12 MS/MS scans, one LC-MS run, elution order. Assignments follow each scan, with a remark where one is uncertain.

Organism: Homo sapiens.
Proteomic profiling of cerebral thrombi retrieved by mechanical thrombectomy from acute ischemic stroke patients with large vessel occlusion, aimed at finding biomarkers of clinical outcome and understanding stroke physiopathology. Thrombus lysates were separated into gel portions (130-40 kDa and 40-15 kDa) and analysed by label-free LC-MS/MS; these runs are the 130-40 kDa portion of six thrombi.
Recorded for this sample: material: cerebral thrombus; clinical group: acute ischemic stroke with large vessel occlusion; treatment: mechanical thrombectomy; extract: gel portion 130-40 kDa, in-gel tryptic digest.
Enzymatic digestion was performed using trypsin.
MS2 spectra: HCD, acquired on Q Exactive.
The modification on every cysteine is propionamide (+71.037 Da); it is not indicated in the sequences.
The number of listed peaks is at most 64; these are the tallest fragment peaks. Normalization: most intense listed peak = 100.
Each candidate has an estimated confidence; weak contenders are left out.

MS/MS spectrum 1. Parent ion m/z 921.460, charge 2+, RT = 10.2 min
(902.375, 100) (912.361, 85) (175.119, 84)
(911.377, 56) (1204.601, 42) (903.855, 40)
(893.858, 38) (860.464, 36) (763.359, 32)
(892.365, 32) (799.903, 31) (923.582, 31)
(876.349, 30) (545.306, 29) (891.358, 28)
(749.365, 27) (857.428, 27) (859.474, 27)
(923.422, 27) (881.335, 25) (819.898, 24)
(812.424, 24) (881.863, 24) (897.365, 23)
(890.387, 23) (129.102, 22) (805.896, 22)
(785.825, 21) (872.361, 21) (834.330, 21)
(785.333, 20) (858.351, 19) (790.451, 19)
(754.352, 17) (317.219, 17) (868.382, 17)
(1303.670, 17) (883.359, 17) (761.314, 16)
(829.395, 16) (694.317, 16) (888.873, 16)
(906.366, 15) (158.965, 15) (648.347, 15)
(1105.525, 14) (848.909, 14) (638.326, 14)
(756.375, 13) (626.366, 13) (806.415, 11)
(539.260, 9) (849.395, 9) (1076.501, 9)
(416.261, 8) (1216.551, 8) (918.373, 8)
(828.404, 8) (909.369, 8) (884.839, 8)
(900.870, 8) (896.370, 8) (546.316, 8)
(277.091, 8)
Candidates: {"KDGTHVVENVDATHIGK, carrying a sodium ion in place of a proton (+21.982 Da) at an undetermined site": 0.90}
Measured neutral mass: 1840.905 Da
Fragment ions: 317.219 [y3+], 626.366 [y6+], 1105.525 [y10+], 1204.601 [y11+], 1303.670 [y12+], 799.903 [y15++], 857.428 [y16++], 539.260 [b5+], 638.326 [b6+], 1216.551 [b11+], 819.898 [b15++], 129.102 [y1-H2O+], 848.909 [y16-NH3++], 754.352 [b14-H2O++]

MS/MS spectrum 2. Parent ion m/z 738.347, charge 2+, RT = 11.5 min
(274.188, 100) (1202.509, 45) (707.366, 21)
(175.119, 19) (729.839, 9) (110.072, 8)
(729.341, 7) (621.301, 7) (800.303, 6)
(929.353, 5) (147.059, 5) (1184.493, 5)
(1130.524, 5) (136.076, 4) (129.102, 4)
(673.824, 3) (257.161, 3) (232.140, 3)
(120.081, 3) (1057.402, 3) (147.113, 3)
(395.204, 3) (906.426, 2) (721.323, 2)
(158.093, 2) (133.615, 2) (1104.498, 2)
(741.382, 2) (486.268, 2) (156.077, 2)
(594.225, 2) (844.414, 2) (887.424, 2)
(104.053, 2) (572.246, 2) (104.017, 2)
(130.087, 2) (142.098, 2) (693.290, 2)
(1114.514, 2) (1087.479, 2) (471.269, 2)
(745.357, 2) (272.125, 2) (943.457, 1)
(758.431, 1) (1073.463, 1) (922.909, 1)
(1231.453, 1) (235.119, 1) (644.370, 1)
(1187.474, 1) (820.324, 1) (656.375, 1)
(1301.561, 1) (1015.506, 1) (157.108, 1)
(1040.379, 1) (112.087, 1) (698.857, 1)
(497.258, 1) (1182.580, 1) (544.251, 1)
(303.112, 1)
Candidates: {"EAAYHPEVAPDVR plus a sodium ion in place of a proton (+21.982 Da), site not determined": 0.90}
Measured neutral mass: 1474.679 Da
Fragment ions: 175.119 [y1+], 274.188 [y2+], 486.268 [y4+], 656.375 [y6+], 673.824 [y12++], 272.125 [b3+], 572.246 [b5+], 820.324 [b7+], 1087.479 [b10+], 544.251 [b10++], 1202.509 [b11+], 157.108 [y1-H2O+], 158.093 [y1-NH3+], 257.161 [y2-NH3+], 887.424 [y8-NH3+], 1184.493 [b11-H2O+], 729.341 [precursor-H2O++], 729.839 [precursor-NH3++], 235.119 [int. HP], 110.072 [imm H], 112.087 [imm R-NH3], 136.076 [imm Y]

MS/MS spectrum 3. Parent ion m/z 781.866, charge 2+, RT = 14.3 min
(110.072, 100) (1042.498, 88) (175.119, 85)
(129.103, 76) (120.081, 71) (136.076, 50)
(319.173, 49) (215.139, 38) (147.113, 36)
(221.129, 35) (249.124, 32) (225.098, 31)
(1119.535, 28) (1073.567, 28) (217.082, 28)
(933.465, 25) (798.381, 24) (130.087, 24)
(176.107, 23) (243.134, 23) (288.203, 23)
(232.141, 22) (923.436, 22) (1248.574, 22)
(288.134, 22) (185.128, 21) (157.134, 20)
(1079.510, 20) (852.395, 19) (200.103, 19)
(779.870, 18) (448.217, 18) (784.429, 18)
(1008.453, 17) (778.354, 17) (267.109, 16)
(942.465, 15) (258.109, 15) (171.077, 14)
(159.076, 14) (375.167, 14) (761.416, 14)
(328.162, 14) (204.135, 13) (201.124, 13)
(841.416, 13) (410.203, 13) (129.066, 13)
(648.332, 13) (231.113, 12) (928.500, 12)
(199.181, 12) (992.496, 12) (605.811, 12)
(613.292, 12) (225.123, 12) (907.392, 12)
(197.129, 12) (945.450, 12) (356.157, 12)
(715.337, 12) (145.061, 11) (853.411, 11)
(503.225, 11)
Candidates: {"FTGSQPFGQGVEHAT": 0.90}
Mods: none; Chemical formula: C69H99N19O23; Theoretical neutral mass: 1561.7161 Da; Measured neutral mass: 1561.717 Da; Specificity: one end was not made by the enzyme
Fragment ions: 328.162 [y3+], 613.292 [y6+], 798.381 [y8+], 945.450 [y9+], 1042.498 [y10+], 249.124 [b2+], 231.113 [b2-H2O+], 288.134 [b3-H2O+], 375.167 [b4-H2O+], 503.225 [b5-H2O+], 221.129 [a2+], 110.072 [imm H], 120.081 [imm F]

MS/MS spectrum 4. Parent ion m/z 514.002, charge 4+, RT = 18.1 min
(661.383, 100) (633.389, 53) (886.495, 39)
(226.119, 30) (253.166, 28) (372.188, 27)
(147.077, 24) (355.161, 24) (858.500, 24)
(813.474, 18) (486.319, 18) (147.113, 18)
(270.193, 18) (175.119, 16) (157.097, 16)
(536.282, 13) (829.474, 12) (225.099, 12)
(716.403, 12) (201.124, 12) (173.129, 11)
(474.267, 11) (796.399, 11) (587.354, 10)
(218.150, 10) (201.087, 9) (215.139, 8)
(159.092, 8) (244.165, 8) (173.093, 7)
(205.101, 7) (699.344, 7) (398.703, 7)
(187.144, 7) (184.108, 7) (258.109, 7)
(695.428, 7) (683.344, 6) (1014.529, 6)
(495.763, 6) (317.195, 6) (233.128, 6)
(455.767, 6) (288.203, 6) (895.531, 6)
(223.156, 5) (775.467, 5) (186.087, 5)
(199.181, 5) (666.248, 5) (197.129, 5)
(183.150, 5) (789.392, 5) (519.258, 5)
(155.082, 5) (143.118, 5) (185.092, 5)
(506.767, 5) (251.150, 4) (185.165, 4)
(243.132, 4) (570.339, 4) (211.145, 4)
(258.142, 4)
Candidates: not identified
Measured neutral mass: 2051.979 Da

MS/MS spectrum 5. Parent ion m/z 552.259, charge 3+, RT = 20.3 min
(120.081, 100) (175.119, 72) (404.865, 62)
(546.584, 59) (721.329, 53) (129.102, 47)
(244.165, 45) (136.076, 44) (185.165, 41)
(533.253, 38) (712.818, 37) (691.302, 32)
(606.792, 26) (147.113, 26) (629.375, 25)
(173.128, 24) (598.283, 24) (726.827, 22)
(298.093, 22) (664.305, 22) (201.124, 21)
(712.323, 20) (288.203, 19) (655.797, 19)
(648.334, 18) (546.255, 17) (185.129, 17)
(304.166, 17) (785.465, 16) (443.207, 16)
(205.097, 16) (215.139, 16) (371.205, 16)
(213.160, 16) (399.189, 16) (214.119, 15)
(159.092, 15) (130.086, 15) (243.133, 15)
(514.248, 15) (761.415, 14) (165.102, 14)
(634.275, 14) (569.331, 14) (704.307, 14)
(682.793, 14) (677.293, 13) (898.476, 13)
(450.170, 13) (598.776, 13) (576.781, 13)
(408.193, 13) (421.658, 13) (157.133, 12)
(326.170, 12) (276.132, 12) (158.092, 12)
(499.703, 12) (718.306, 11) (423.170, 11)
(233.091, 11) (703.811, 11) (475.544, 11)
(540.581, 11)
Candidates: no peptide assigned
Measured neutral mass: 1653.755 Da

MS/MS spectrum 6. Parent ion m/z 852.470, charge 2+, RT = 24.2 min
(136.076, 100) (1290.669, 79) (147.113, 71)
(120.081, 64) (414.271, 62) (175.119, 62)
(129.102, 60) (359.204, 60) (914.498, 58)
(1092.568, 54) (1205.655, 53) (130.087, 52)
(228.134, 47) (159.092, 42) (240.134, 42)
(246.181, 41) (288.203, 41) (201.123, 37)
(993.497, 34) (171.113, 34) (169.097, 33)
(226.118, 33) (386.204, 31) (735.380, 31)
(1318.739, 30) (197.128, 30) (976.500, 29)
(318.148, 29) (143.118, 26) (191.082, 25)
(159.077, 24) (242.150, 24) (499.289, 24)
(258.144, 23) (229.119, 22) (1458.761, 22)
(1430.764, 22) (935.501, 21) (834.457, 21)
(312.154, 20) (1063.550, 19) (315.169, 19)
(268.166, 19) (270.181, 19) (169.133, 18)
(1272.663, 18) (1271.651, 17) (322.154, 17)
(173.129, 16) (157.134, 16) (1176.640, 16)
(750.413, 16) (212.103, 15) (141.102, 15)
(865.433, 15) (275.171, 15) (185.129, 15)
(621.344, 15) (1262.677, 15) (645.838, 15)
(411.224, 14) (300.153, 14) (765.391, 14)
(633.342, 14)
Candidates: {"ASVQLLVQDSLNPAVK and a sodium ion in place of a proton (+21.982 Da), position not fixed by the fragments": 0.90}
Measured neutral mass: 1702.925 Da
Fragment ions: 147.113 [y1+], 246.181 [y2+], 414.271 [y4+], 865.433 [y8+], 993.497 [y9+], 1092.568 [y10+], 1205.655 [y11+], 1318.739 [y12+], 159.077 [b2+], 258.144 [b3+], 386.204 [b4+], 499.289 [b5+], 976.500 [b9+], 1063.550 [b10+], 1176.640 [b11+], 1290.669 [b12+], 1458.761 [b14+], 129.102 [y1-H2O+], 130.087 [y1-NH3+], 240.134 [b3-H2O+], 1272.663 [b12-H2O+], 1262.677 [a12+], 1430.764 [a14+], 268.166 [int. PAV], 315.169 [int. SVQ]

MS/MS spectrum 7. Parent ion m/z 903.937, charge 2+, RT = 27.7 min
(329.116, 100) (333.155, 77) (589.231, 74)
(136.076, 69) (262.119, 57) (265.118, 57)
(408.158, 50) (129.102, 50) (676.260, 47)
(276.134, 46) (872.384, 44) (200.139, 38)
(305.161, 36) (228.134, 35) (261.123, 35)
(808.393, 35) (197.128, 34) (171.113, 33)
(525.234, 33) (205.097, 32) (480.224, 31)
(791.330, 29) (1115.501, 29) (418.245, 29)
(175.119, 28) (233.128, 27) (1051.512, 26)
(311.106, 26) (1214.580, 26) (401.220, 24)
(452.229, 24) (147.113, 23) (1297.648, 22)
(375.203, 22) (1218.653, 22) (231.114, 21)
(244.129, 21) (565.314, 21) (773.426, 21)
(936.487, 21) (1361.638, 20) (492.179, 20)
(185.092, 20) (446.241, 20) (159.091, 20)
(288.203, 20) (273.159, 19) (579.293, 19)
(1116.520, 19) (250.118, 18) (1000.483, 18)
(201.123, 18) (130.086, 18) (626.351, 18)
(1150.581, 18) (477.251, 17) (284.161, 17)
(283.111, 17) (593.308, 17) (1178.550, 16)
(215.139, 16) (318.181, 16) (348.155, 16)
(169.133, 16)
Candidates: {"IGFGAFVDKPVSPYM[Oxidation]Y": 0.90}
Mods: oxidation on M15; Chemical formula: C87H123N17O23S; Theoretical neutral mass: 1805.8698 Da; Measured neutral mass: 1805.859 Da; Specificity: one end was not made by the enzyme
Fragment ions: 329.116 [y2+], 492.179 [y3+], 589.231 [y4+], 676.260 [y5+], 872.384 [y7+], 1000.483 [y8+], 1115.501 [y9+], 1214.580 [y10+], 1361.638 [y11+], 171.113 [b2+], 318.181 [b3+], 375.203 [b4+], 446.241 [b5+], 593.308 [b6+], 1218.653 [b12+], 265.118 [y2-CH4SO+], 311.106 [y2-H2O+], 525.234 [y4-CH4SO+], 936.487 [y8-CH4SO+], 1051.512 [y9-CH4SO+], 1150.581 [y10-CH4SO+], 1297.648 [y11-CH4SO+], 418.245 [a5+], 565.314 [a6+], 262.119 [int. GFG], 276.134 [int. FGA], 284.161 [int. PVS], 333.155 [int. GFGA], 348.155 [int. SPY], 408.158 [int. PYM[Oxidation]], 136.076 [imm Y]

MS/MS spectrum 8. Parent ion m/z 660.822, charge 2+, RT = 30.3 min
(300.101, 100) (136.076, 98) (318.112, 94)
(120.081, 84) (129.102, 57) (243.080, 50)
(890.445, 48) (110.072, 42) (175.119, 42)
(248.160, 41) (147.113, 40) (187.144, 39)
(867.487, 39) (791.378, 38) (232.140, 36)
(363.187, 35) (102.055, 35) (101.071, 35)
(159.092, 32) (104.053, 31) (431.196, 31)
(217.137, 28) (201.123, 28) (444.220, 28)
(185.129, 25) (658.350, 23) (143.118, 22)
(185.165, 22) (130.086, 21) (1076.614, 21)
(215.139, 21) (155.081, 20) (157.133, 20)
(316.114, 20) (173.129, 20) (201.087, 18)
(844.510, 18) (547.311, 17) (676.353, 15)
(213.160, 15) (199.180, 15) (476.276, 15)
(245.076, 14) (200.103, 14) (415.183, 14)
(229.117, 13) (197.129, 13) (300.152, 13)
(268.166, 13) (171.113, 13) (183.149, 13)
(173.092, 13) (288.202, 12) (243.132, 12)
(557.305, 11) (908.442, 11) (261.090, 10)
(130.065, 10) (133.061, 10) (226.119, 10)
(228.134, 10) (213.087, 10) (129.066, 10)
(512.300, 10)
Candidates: {"[Formyl]-MTGLVDEAIDTK": 0.80, "MT[Formyl]GLVDEAIDTK": 0.05}
These differ only in where the modification sits.
Measured neutral mass: 1319.629 Da
Fragment ions, assuming the first: 147.113 [y1+], 248.160 [y2+], 363.187 [y3+], 476.276 [y4+], 547.311 [y5+], 676.353 [y6+], 791.378 [y7+], 890.445 [y8+], 261.090 [b2+], 318.112 [b3+], 431.196 [b4+], 129.102 [y1-H2O+], 130.086 [y1-NH3+], 243.080 [b2-H2O+], 300.101 [b3-H2O+], 316.114 [int. DEA], 415.183 [int. VDEA], 102.055 [imm E], 104.053 [imm M]

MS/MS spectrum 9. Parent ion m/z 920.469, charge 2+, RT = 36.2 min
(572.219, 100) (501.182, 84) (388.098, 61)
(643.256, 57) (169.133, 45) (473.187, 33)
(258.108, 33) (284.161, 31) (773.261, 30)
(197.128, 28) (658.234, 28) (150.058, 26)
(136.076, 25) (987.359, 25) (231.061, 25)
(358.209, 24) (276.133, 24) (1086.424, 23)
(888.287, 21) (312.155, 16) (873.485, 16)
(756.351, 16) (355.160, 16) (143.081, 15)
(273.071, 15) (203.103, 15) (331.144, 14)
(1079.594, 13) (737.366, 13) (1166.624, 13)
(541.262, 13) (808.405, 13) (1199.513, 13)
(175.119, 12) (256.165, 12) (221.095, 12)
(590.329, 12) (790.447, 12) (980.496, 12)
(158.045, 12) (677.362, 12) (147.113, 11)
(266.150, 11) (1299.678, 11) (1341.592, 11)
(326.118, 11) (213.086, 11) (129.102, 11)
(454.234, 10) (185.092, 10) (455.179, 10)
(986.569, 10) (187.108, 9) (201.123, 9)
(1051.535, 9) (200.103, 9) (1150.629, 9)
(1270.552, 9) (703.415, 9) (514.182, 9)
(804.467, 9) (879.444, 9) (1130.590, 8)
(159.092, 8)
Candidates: {"AADPVSPLLHELTFQAM": 0.90}
Mods: none; Chemical formula: C83H130N20O25S; Theoretical neutral mass: 1838.9237 Da; Measured neutral mass: 1838.923 Da; Specificity: one end was not made by the enzyme
Fragment ions: 150.058 [y1+], 221.095 [y2+], 1299.678 [y11+], 143.081 [b2+], 258.108 [b3+], 355.160 [b4+], 454.234 [b5+], 541.262 [b6+], 1130.590 [b11+], 331.144 [y3-H2O+]

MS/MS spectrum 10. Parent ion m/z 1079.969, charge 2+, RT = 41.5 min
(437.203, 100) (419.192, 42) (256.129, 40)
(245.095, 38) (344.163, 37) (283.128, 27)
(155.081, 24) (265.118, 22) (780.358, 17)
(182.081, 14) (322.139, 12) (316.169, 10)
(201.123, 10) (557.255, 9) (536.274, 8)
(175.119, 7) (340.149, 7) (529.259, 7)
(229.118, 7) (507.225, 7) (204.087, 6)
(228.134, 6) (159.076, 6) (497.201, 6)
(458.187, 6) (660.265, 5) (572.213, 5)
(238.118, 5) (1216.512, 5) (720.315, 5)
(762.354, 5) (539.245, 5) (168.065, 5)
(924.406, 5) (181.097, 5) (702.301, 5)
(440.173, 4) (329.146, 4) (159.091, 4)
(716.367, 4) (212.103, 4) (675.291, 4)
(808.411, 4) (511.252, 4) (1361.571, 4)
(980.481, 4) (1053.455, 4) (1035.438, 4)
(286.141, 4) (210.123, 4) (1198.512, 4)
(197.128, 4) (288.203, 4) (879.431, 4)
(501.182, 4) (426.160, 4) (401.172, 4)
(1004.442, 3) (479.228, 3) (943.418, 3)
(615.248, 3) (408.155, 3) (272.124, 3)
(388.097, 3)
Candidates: {"DLGDGVYGFEYYPM[Oxidation]VPGTY": 0.98}
Mods: oxidation on M14; Chemical formula: C101H135N19O32S; Theoretical neutral mass: 2157.9241 Da; Measured neutral mass: 2157.923 Da; Specificity: one end was not made by the enzyme
Fragment ions: 182.081 [y1+], 283.128 [y2+], 340.149 [y3+], 437.203 [y4+], 536.274 [y5+], 780.358 [y7+], 943.418 [y8+], 229.118 [b2+], 286.141 [b3+], 458.187 [b5+], 557.255 [b6+], 720.315 [b7+], 924.406 [b9+], 1053.455 [b10+], 1216.512 [b11+], 265.118 [y2-H2O+], 322.139 [y3-H2O+], 419.192 [y4-H2O+], 762.354 [y7-H2O+], 440.173 [b5-H2O+], 539.245 [b6-H2O+], 702.301 [b7-H2O+], 1035.438 [b10-H2O+], 1198.512 [b11-H2O+], 1361.571 [b12-H2O+], 201.123 [a2+], 529.259 [a6+], 155.081 [int. PG], 159.076 [int. GT], 197.128 [int. VP], 238.118 [int. PGT-H2O], 245.095 [int. PM[Oxidation]], 256.129 [int. PGT], 272.124 [int. DGV], 329.146 [int. GDGV], 344.163 [int. PM[Oxidation]V], 408.155 [int. YPM[Oxidation]], 497.201 [int. YGFE], 507.225 [int. YPM[Oxidation]V]

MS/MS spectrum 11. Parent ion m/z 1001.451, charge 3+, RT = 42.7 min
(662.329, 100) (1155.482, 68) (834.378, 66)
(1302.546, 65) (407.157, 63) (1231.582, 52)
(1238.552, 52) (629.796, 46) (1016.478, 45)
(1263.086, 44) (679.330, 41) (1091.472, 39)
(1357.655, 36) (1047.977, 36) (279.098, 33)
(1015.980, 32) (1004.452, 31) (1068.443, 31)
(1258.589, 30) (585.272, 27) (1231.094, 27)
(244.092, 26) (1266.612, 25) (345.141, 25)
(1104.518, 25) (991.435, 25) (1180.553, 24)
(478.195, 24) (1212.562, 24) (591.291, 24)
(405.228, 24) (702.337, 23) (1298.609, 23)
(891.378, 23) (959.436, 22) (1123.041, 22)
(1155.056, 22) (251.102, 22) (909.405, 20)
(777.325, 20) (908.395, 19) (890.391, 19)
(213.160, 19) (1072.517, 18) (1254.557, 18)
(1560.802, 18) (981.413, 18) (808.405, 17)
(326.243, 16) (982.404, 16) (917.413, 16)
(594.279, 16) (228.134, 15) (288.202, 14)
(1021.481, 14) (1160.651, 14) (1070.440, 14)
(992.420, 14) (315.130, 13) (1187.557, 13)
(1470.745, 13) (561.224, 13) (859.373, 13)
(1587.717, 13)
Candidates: {"YDQATDTILTVTENIFSSM[Oxidation]GDAGEMVR, carrying a sodium ion in place of a proton (+21.982 Da) at an undetermined site": 0.90}
Measured neutral mass: 3001.331 Da
Fragment ions: 405.228 [y3+], 591.291 [y5+], 662.329 [y6+], 834.378 [y8+], 981.413 [y9+], 1068.443 [y10+], 1155.482 [y11+], 1302.546 [y12+], 891.378 [y16++], 991.435 [y18++], 1047.977 [y19++], 1104.518 [y20++], 1212.562 [y22++], 1263.086 [y23++], 1298.609 [y24++], 279.098 [b2+], 407.157 [b3+], 478.195 [b4+], 908.395 [b8+], 1021.481 [b9+], 1587.717 [b14+], 917.413 [y9-CH4SO+], 1238.552 [y12-CH4SO+], 859.373 [y16-CH4SO++], 959.436 [y18-CH4SO++], 1015.980 [y19-CH4SO++], 1072.517 [y20-CH4SO++], 1180.553 [y22-CH4SO++], 1254.557 [y23-NH3++], 890.391 [b8-H2O+], 1004.452 [b9-NH3+], 251.102 [a2+], 228.134 [int. NI], 244.092 [int. DQ], 315.130 [int. DQA], 909.405 [b8+ 13C], 1016.478 [y19-CH4SO++ 13C]

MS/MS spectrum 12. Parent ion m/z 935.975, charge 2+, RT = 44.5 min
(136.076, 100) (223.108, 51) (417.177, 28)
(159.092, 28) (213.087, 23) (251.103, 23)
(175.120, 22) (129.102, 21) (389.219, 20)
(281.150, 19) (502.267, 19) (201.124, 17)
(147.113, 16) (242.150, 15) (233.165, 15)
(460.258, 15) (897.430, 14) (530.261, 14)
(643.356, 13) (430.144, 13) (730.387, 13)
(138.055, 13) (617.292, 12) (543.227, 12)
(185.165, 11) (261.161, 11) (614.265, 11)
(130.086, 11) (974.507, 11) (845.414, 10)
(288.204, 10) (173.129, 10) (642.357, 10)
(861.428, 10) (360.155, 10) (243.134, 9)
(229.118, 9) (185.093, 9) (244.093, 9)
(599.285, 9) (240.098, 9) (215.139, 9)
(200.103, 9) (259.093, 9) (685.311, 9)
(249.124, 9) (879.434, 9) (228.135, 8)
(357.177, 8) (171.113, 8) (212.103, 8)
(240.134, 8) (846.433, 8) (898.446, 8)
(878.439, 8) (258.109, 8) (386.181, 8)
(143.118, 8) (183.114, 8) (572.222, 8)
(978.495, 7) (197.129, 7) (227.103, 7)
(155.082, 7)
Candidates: {"FIQAWQSLPDFGISYV": 0.75}
Measured neutral mass: 1869.935 Da
Fragment ions: 281.150 [y2+], 897.430 [y8+], 261.161 [b2+], 389.219 [b3+], 460.258 [b4+], 861.428 [b7+], 974.507 [b8+], 879.434 [y8-H2O+], 233.165 [a2+], 360.155 [int. PDF], 386.181 [int. QAW], 417.177 [int. PDFG], 530.261 [int. PDFGI], 617.292 [int. PDFGIS], 136.076 [imm Y], 159.092 [imm W]